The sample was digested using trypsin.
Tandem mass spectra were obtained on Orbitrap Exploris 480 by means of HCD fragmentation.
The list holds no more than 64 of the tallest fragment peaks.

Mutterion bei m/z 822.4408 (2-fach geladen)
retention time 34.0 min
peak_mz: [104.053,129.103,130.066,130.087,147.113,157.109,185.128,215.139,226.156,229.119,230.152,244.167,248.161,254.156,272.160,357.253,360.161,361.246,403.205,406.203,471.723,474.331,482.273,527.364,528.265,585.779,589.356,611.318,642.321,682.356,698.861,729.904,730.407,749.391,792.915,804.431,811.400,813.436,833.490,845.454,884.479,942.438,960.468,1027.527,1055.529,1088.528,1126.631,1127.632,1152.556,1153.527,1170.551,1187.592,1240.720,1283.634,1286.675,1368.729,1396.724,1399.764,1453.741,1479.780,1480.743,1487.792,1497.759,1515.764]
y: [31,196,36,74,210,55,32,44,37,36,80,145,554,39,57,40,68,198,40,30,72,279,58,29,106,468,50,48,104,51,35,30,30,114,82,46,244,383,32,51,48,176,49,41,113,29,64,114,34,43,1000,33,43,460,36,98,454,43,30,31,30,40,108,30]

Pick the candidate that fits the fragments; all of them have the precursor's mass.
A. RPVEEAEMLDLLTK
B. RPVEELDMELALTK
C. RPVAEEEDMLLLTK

Answer: A

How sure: confident, 99%
Explained peaks:
104.053	imm(M)
129.103	y1-H2O
130.087	y1-NH3
147.113	y1
215.139	int(LT)
229.119	int(VE)
230.152	y2-H2O
248.161	y2
360.161	int(MLD)
361.246	y3
406.203	b7++
471.723	b8++
474.331	y4
482.273	b4
528.265	b9++
585.779	b10++
589.356	y5
611.318	b5
642.321	b11++
682.356	b6
698.861	b12++
749.391	b13++
811.400	b7
813.436	parent-H2O++
833.490	y7
942.438	b8
1027.527	a9
1055.529	b9
1153.527	b10-NH3
1170.551	b10
1283.634	b11
1368.729	a12
1396.724	b12
1480.743	b13-NH3
1497.759	b13
Probably co-isolated: LASMISEFHVAVLPK (2+), giving b2 185.128, y2 244.167, b3 272.160, y3 357.253, b4 403.205, y10 1126.631